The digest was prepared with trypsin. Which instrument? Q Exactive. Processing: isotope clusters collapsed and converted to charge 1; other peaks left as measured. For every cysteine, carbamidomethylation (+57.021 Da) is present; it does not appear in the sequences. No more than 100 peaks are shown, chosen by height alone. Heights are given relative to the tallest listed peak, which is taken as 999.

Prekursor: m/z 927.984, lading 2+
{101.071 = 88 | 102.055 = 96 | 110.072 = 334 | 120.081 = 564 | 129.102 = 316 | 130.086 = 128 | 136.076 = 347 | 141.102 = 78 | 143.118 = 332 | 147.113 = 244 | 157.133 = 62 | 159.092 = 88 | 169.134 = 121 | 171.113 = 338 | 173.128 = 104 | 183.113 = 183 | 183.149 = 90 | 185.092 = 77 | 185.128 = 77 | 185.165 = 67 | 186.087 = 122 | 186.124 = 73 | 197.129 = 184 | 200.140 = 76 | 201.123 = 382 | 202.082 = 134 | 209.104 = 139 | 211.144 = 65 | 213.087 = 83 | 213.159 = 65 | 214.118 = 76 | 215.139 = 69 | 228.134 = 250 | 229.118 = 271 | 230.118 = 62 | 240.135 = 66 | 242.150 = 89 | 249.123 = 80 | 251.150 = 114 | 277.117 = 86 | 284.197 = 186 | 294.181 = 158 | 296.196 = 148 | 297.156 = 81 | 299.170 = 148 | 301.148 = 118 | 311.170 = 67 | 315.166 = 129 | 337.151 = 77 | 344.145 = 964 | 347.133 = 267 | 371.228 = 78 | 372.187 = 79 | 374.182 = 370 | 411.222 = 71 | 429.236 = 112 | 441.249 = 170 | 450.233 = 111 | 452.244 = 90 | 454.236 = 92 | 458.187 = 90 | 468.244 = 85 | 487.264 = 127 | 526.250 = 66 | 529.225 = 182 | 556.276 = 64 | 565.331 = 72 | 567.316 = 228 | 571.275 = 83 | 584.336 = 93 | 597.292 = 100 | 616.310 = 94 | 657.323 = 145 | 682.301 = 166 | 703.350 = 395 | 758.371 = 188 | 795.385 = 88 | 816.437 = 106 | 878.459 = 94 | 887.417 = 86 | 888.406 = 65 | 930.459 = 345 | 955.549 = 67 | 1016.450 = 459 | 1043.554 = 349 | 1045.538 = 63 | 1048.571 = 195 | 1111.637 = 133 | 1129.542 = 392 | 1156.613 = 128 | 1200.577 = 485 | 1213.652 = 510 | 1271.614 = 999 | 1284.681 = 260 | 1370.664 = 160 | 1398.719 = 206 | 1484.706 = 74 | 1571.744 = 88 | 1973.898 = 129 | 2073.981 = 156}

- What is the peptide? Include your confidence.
  1) GILSNVAAIEETTDFFK (90%)

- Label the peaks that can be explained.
  102.055: Imm-E, 120.081: Imm-F, 129.102: y1-H2O+, 130.086: y1-NH3+, 143.118: a2+, 147.113: y1+, 171.113: b2+, 242.150: internal VAA, 284.197: b3+, 294.181: y2+, 297.156: internal LSN-H2O, 301.148: internal SNV, 315.166: internal LSN, 371.228: b4+, 372.187: internal SNVA, 441.249: y3+, 468.244: b5-NH3+, 556.276: y4+, 567.316: b6-NH3+, 584.336: b6+, 657.323: y5+, 758.371: y6+, 887.417: y7+, 1016.450: y8+, 1129.542: y9+, 1200.577: y10+, 1271.614: y11+, 1571.744: y14+

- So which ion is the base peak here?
  m/z 1271.614, ion y11+, the last 11 residues (AAIEETTDFFK), charge 1+.

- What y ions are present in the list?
  y1, y2, y3, y4, y5, y6, y7, y8, y9, y10, y11 and y14.

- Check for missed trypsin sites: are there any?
  No.

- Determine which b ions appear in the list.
  b2, b3, b4 and b6.